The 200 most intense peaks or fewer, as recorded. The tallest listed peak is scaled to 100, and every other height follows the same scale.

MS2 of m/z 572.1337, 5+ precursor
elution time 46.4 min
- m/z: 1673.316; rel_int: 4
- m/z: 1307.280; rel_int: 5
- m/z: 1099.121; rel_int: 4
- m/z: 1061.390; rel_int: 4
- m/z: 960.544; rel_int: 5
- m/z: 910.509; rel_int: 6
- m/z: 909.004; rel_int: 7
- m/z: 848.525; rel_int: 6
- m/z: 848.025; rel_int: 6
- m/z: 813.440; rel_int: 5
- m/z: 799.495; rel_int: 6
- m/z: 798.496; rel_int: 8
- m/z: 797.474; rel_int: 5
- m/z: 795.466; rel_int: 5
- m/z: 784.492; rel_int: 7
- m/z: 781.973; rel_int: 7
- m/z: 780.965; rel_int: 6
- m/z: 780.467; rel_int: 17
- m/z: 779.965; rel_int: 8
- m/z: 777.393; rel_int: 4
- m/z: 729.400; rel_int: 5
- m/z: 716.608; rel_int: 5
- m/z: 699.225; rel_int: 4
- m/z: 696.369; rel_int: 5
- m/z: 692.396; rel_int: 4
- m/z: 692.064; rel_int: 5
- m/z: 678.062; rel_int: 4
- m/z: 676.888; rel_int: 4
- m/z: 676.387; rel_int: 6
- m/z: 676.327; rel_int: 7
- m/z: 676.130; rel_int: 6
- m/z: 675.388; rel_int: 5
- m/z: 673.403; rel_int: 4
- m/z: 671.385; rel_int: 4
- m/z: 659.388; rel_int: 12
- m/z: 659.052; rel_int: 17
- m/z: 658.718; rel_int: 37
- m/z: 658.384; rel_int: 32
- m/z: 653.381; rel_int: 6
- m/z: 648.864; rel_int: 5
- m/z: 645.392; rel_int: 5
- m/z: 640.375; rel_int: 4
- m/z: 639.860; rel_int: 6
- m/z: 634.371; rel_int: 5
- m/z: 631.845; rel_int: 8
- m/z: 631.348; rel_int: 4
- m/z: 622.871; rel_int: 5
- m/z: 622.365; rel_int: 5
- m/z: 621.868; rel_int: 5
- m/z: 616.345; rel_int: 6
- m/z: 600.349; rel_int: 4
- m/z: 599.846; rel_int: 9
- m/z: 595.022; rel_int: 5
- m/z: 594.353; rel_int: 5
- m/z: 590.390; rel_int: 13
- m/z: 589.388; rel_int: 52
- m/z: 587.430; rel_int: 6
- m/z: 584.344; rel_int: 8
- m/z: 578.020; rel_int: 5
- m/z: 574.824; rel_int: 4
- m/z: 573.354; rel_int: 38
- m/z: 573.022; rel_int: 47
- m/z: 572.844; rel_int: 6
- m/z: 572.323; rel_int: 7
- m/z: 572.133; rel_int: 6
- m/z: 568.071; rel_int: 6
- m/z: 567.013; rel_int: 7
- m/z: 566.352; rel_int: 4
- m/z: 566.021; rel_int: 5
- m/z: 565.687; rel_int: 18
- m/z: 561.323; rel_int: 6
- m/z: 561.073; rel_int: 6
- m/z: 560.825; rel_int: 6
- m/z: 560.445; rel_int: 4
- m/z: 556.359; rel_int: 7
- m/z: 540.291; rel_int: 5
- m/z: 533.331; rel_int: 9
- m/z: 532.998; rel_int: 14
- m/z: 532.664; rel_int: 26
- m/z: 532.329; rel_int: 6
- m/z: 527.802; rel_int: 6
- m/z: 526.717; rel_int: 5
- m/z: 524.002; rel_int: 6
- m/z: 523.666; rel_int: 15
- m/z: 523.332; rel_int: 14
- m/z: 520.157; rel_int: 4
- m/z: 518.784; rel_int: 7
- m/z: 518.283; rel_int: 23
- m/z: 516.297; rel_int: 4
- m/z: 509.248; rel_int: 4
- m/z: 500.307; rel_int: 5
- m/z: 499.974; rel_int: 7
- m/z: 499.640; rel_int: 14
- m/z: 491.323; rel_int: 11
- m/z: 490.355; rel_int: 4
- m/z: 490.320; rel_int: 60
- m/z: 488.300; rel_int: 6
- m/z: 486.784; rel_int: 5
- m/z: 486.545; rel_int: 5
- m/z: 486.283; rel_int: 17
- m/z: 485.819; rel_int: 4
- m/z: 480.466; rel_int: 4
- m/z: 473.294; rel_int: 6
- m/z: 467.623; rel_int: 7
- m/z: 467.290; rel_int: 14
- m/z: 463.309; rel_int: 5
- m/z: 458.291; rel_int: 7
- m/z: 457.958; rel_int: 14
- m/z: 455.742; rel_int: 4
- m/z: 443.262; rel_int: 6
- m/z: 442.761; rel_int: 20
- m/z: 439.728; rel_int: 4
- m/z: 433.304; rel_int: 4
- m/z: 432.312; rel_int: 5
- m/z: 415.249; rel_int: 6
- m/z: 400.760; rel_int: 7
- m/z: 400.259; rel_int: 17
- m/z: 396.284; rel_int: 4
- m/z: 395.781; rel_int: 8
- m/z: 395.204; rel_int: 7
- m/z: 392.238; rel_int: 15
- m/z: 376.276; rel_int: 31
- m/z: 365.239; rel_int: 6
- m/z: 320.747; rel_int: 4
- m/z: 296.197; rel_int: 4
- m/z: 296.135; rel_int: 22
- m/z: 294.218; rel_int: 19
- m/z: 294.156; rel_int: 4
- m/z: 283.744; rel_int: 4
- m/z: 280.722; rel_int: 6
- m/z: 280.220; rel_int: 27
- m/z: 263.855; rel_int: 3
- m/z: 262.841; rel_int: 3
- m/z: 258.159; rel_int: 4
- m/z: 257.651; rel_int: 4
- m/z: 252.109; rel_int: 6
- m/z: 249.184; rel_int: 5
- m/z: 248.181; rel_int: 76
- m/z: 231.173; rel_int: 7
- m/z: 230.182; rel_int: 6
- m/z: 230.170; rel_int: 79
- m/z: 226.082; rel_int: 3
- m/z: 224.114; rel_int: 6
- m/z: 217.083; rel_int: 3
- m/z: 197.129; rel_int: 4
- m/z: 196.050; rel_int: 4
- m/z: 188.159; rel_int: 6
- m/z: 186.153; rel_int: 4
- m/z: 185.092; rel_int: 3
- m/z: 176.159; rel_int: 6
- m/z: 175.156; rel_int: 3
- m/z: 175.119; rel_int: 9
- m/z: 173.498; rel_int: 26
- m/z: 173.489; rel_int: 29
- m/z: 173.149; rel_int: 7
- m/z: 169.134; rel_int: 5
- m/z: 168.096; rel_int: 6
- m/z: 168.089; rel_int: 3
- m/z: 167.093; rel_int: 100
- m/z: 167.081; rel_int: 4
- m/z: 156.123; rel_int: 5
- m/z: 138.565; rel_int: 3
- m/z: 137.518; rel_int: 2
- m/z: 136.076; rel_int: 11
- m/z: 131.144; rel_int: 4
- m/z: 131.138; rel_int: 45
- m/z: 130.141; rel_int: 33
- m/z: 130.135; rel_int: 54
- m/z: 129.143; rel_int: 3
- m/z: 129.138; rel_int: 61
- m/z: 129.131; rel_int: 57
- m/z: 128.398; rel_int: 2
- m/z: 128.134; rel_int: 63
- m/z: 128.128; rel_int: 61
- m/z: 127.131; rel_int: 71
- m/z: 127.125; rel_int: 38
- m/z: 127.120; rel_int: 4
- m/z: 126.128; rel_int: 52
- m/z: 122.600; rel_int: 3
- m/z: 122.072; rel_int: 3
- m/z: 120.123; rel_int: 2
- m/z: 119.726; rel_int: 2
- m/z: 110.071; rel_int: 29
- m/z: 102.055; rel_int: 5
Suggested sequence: (tmt)-K(tmt)PDNK(tmt)EPVVYDTH(cam)VNK(tmt)
Probability: 0.90
Modifications: a TMT 6/10/11-plex tag on the N-terminus, a TMT 6/10/11-plex tag on K1, a TMT 6/10/11-plex tag on K5, carbamidomethylation on H13 and a TMT 6/10/11-plex tag on K16 | Error: +0.2 ppm | Intensity explained: 54% | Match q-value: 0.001
Peak assignments: 102.055 (Imm-E), 110.071 (Imm-H), 126.128 (reporter), 127.120 (reporter), 127.125 (reporter), 127.131 (reporter), 128.128 (reporter), 128.134 (reporter), 129.131 (reporter), 129.138 (reporter), 129.143 (reporter), 130.135 (reporter), 130.141 (reporter), 131.138 (reporter), 131.144 (reporter), 136.076 (Imm-Y), 230.170 (intact tag), 231.173 (intact tag 13C), 294.218 (b1++), 296.197 (int(PVV)), 376.276 (y1+), 392.238 (y4++), 395.204 (int(TH(cam)V)), 400.259 (b3++), 400.760 (b3++ 13C), 442.761 (y5++), 443.262 (y5++ 13C), 467.290 (b6+++), 467.623 (b6+++ 13C), 473.294 (y2-NH3+), 490.320 (y2+), 491.323 (y2+ 13C), 499.640 (b7+++), 499.974 (b7+++ 13C), 500.307 (b7+++ 13C2), 509.248 (int(TH(cam)VN)), 532.664 (b8+++), 532.998 (b8+++ 13C), 533.331 (b8+++ 13C2), 565.687 (b9+++), 566.021 (b9+++ 13C), 566.352 (b9+++ 13C2), 572.133 (p^5), 587.430 (b1+), 589.388 (y3+), 590.390 (y3+ 13C), 631.348 (y8++), 658.384 (b11+++), 658.718 (b11+++ 13C), 659.052 (b11+++ 13C2), 659.388 (b11+++ 13C3), 692.064 (b12+++), 692.396 (b12+++ 13C), 729.400 (y10++), 798.496 (b8++), 848.025 (b9++), 848.525 (b9++ 13C)

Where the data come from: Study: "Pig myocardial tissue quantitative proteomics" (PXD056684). The sample originates from Sus scrofa domesticus. Sample conditions: strain: Large White; material: myocardial tissue. The peptides come from proteins digested with trypsin. MS2 spectra: HCD, acquired on Orbitrap Fusion.